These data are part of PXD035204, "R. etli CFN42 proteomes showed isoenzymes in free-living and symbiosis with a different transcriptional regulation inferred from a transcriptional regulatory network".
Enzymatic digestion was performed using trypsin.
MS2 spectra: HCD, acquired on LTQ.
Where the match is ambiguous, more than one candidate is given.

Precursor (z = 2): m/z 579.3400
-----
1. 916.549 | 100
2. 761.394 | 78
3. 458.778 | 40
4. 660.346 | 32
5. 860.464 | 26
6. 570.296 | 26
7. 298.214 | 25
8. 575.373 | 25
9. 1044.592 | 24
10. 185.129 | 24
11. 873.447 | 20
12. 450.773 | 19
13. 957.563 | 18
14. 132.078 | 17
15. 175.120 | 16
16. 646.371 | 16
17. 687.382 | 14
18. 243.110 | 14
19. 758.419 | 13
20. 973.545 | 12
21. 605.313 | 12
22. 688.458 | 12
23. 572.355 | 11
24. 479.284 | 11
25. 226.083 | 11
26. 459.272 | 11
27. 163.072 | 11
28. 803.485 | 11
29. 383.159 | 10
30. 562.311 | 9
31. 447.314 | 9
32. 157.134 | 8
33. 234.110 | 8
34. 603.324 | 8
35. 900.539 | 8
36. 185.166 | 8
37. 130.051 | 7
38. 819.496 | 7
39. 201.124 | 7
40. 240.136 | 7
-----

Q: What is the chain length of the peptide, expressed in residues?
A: Residues: 13.

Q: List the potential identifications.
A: IALVTGGGTGVGR (confidence 99%)

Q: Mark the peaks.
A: 761.394 [y9] | 660.346 [y8] | 860.464 [y10] | 298.214 [b3] | 1044.592 [y12] | 185.129 [b2] | 175.120 [y1] | 973.545 [y11] | 157.134 [a2] | 603.324 [y7]
Apparently also in the isolation window: QGVDADINGLR, 2+, precursor 579.30. Ions: 459.272 [y4] | 572.355 [y5] | 687.382 [y6] | 758.419 [y7] | 873.447 [y8]